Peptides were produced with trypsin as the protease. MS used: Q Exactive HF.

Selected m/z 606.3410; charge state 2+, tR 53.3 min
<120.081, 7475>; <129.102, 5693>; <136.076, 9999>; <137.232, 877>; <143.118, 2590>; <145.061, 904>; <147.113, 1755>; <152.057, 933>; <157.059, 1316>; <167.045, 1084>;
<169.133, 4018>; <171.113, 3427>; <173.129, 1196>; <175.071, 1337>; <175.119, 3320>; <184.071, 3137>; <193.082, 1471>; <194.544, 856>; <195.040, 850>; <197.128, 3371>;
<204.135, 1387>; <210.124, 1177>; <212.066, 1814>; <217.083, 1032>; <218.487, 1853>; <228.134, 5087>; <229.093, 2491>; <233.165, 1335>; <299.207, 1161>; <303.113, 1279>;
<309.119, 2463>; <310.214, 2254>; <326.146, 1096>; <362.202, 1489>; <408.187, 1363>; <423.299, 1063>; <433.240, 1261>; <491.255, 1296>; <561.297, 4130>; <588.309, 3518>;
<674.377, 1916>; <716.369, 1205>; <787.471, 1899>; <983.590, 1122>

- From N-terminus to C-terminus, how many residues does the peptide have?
  A total of 13 residues.

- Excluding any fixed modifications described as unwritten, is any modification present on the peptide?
  No modification to report.

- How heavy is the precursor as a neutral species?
  1210.667 Da, which is the difference m/z − 1.00728 multiplied by 2.

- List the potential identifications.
  NNPVLIGAAGTGK (99%)

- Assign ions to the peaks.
  129.102 -> y1-18, 561.297 -> y7, 229.093 -> b2, 309.119 -> b3-17, 310.214 -> internal-PVL, 674.377 -> y8, 787.471 -> y9, 212.066 -> b2-17, 147.113 -> y1, 362.202 -> y4, 204.135 -> y2, 408.187 -> b4-17, 433.240 -> y5, 983.590 -> y11, 326.146 -> b3, 423.299 -> internal-PVLI

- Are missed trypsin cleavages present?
  Zero.